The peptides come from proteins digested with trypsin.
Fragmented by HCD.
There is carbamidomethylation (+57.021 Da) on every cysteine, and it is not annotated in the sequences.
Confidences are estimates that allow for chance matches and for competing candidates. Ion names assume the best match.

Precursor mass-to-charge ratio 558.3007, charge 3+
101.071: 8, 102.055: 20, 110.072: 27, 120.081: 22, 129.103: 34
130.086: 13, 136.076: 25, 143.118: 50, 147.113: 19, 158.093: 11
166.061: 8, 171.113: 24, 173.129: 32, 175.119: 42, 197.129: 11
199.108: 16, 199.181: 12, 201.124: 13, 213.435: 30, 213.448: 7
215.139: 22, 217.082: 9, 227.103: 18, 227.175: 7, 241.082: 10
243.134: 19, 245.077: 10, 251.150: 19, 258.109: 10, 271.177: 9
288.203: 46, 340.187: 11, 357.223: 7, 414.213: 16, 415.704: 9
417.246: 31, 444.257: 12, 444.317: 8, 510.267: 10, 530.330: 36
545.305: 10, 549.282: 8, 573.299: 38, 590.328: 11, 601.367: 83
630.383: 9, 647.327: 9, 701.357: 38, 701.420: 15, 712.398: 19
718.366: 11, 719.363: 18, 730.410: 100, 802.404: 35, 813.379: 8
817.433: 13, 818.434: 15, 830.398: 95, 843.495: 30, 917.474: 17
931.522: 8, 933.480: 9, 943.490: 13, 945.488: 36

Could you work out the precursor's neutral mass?
1671.880 Da, calculated as (m/z − 1.00728) × 3.

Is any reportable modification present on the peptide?
No, none to report.

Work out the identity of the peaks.
y(1) +R 175.119
y(2) +L 288.203
y(3) +E 417.246
y(4) +L 530.330
y(5) +A 601.367
y(6) +E 730.410
y(7) +L 843.495
b(3) +SRL 357.223
b(4) +S 444.257
b(5) +E 573.299
b(6) +Q 701.357
b(7) +E 830.398
b(7)(2+) 415.704
b(8) +L 943.490
y(1)-NH3 158.093
y(2)-NH3 271.177
y(6)-H2O 712.398
b(7)-NH3 813.379
a(5) 545.305
a(7) 802.404
internal LS-CO 173.129
internal LS 201.124
internal EL-CO 215.139
internal SE 217.082
internal EL 243.134
internal EQ 258.109
Q immonium 101.071
E immonium 102.055

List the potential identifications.
SRLSEQELEALELR
P(correct): 99%
Alternatives: nothing close

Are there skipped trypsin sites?
The sequence shows 1: after R2.